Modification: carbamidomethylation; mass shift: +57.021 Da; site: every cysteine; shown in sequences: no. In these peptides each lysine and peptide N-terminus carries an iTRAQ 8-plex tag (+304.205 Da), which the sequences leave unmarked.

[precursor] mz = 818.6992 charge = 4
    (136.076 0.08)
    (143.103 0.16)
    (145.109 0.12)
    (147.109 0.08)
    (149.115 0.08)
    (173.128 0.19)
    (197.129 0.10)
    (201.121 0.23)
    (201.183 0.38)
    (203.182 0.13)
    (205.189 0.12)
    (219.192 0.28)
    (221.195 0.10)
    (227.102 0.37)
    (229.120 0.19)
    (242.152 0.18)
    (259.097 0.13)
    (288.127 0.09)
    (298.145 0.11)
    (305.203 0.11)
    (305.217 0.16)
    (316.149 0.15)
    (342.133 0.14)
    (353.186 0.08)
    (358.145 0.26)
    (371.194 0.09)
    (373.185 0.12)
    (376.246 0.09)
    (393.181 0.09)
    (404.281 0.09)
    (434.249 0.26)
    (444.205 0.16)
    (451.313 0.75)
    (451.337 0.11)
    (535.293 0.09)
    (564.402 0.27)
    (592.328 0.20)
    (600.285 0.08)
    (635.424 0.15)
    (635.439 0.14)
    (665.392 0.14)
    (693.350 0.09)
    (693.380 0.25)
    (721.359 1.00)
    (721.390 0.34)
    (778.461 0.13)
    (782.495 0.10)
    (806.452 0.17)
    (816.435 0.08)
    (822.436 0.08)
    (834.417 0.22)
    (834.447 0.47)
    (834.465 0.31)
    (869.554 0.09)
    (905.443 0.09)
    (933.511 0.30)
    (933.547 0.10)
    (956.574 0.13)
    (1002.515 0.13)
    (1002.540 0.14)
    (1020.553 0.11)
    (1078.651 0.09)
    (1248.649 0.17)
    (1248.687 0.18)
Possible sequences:
  ETGELVSLDPEMLQLQEVSSFALK (confidence 99%)
Calculated mass: 3270.7519 Da; Cleavages seen: 14 of 23; Residues whose order the peaks leave open: L8-D9, P10-V18
Peak identities:
- 721.36: b4
- 451.31: y1
- 834.45: b5
- 933.51: b6
- 564.40: y2
- 434.25: b1
- 592.33: b3
- 1248.65: b9
- 806.45: a5
- 444.21: int(QEVS)
- 316.15: int(SLD)
- 635.44: y3
- 1002.54: b7-H2O
- 956.57: y6
- 373.19: int(MLQ)
- 1020.55: b7
- 782.50: y4
- 869.55: y5
- 535.29: b2
- 816.44: b5-H2O

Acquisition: The specimen is from Arachis hypogaea. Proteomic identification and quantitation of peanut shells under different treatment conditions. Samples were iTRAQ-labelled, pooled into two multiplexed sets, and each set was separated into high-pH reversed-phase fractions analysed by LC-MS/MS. Cleavage enzyme: trypsin. The measurements were made on TripleTOF 5600.